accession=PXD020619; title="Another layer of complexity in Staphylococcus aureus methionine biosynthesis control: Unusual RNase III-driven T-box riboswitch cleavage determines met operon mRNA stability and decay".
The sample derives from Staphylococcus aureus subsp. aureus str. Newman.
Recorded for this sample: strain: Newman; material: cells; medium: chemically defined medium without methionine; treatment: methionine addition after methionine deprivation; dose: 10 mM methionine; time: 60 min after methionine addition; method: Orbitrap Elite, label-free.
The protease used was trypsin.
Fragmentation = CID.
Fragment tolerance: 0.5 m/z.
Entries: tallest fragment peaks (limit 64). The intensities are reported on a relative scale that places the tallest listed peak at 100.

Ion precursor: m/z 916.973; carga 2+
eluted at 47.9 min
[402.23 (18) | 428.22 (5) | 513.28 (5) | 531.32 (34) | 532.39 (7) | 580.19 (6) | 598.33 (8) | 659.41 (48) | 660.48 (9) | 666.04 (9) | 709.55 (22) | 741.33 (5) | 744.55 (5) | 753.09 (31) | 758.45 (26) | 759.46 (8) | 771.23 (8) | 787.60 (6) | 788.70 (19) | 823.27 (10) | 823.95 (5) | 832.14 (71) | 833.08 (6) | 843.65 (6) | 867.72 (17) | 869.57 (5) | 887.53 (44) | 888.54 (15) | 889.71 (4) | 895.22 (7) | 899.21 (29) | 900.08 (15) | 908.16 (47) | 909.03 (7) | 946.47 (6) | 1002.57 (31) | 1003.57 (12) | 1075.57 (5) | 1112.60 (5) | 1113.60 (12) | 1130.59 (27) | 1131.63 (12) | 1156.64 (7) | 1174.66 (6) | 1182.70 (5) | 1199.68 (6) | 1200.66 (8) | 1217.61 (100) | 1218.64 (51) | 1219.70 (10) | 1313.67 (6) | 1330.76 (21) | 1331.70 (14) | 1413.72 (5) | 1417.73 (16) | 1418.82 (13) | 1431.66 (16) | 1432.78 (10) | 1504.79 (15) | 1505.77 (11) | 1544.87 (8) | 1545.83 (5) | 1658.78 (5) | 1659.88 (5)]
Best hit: VASASSLSQDEVKELNR, 99%
Modifications: none | Calculated mass: 1831.9276 Da | Matched intensity: 87% | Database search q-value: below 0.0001 | Precursor neutral mass: 1831.931 Da
Fragment ions: y3 at 402.23, y4 at 531.32, y5 at 659.41, y6 at 758.45, y7 at 887.53, y8 at 1002.57, y9 at 1130.59, y10 at 1217.61, y11 at 1330.76, y11²⁺ at 666.04, y12 at 1417.73, y12²⁺ at 709.55, y13 at 1504.79, y13²⁺ at 753.09, y14²⁺ at 788.70, y15²⁺ at 832.14, y16²⁺ at 867.72, b10 at 946.47, b11 at 1075.57, b12 at 1174.66, b14 at 1431.66, b15 at 1544.87, b16 at 1658.78, y4-H2O at 513.28, y7-H2O at 869.57, y9-H2O at 1112.60, y9-NH3 at 1113.60, y10-H2O at 1199.68, y10-NH3 at 1200.66, y11-NH3 at 1313.67, b7-H2O at 598.33, b12-H2O at 1156.64, b14-H2O at 1413.72, precursor-H2O²⁺ at 908.16, y4 13C at 532.39, y5 13C at 660.48, y6 13C at 759.46, y7 13C at 888.54, y8 13C at 1003.57, y9 13C at 1131.63, y10 13C at 1218.64, y11 13C at 1331.70, y12 13C at 1418.82, b14 13C at 1432.78, y13 13C at 1505.77, b15 13C at 1545.83, b16 13C at 1659.88